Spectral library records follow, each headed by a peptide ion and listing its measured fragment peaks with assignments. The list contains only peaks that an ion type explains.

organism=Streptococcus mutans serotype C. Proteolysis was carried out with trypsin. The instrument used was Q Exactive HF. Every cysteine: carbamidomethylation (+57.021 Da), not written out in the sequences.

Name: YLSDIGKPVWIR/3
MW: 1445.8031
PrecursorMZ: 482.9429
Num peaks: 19
136.0757 100 Imm-Y
159.0911 4 Imm-W
175.1192 14 y1
186.1236 28 GK internal
201.1238 12 LS internal
203.0663 4 SD internal
229.1175 3 DI internal
249.1598 42 a2
277.1528 5 b2
288.2019 5 y2
316.1521 5 LSD internal
335.7061 4 y5++
383.2057 5 PVW internal
474.2816 4 y3
573.3502 3 y4
585.8380 5 y10++
670.4035 78 y5
798.5019 4 y6
855.5198 30 y7
Match probability: 99%

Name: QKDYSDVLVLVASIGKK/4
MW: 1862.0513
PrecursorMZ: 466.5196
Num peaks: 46
129.1022 44 y1-H2O
130.0862 12 y1-NH3
136.0756 22 Imm-Y
143.1175 6 VA-CO internal
147.1123 18 y1
171.1132 5 VA internal
185.1646 100 VL-CO internal
186.1232 28 GK internal
187.1078 9 DV-CO internal
213.1593 73 VL internal
215.1027 6 DV internal
239.1495 3 b2-H2O
240.1335 14 b2-NH3
251.1028 7 YS internal
258.1445 5 VAS internal
275.2079 6 y2
299.2058 5 IGK internal
312.2285 8 VLV internal
326.2437 8 LVL internal
328.1861 6 DVL internal
329.1826 6 ASIG internal
332.2276 29 y3
351.7301 3 y7++
355.1601 10 b3-NH3
360.1558 3 b6-H2O++
408.2701 11 y8++
445.3105 14 y4
457.8034 5 y9++
518.2228 9 b4-NH3
532.3451 41 y5
585.3694 6 y6-H2O
603.3817 96 y6
604.2730 3 b5-H2O
702.4491 74 y7
719.2976 15 b6-H2O
720.2861 27 b6-NH3
737.3121 23 b6
815.5338 64 y8
818.3684 15 b7-H2O
819.3542 21 b7-NH3
836.3768 15 b7
931.4579 11 b8-H2O
932.4393 12 b8-NH3
949.4609 13 b8
1031.4985 3 b9-NH3
1048.5281 5 b9
Match probability: 99%

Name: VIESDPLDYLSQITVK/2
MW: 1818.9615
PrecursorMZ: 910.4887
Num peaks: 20
129.1018 17 y1-H2O
136.0755 6 Imm-Y
147.1126 8 y1
185.1648 100 a2
201.1239 7 LS internal
213.1595 52 b2
229.1190 11 LD internal
243.1337 8 IE internal
314.0969 10 ESD-H2O internal
326.1723 22 DPL internal
332.1102 20 ESD internal
342.2018 29 b3
347.2282 23 y3
675.3995 25 y6
788.4838 11 y7
951.5480 23 y8
1066.5745 24 y9
1276.7074 55 y11
1478.7650 11 y13
1607.8258 9 y14
Match probability: 99%